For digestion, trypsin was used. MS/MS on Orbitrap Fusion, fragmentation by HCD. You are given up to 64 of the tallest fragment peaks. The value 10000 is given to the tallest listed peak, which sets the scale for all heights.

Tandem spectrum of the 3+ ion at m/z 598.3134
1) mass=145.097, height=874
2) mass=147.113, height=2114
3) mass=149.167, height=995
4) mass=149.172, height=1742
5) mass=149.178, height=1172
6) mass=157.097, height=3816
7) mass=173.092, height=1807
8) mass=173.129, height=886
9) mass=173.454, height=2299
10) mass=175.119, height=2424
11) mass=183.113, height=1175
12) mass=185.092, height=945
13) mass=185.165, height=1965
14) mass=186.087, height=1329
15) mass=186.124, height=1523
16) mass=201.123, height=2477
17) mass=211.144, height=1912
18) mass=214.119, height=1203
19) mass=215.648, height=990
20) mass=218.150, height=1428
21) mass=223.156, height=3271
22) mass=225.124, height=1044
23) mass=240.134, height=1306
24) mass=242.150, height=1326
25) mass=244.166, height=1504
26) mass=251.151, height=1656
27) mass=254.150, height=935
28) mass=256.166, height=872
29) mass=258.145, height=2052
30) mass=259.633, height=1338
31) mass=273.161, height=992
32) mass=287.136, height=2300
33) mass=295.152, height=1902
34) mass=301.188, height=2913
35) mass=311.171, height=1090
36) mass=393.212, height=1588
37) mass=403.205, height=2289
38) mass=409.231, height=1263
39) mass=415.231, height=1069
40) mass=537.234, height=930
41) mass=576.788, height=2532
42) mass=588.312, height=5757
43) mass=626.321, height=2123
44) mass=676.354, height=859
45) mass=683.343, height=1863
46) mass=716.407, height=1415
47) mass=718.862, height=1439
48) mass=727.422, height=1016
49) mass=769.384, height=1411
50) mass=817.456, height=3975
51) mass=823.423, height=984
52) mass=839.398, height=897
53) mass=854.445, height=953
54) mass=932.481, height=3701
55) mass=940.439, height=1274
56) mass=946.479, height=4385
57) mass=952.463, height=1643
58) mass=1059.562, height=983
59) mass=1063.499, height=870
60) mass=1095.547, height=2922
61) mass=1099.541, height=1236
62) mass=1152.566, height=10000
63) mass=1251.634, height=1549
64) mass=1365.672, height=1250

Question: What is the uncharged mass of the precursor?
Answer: Neutral mass = 3 × (m/z − 1.00728) = 1791.918 Da.

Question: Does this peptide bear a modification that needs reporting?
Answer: Negative.

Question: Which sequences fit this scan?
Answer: VGVTANVGYDTKGENLR - 99%

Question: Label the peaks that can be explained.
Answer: y10 = 1152.57, y5 = 588.31, y7 = 817.46, b2 = 157.10, y8 = 932.48, y9 = 1095.55, y10++ = 576.79, internal VT = 201.12, y1 = 175.12, internal TAN = 287.14, y11++ = 626.32, internal GVT = 258.15, y12++ = 683.34, internal TA = 173.09, y11 = 1251.63, internal KG = 186.12, y13++ = 718.86, y6 = 716.41, y14++ = 769.38, internal AN = 186.09, internal GVT-H2O = 240.13, y7++ = 409.23, y12 = 1365.67, internal NV = 214.12, internal VT-H2O = 183.11, internal VT-CO = 173.13, internal TA-CO = 145.10, b3 = 256.17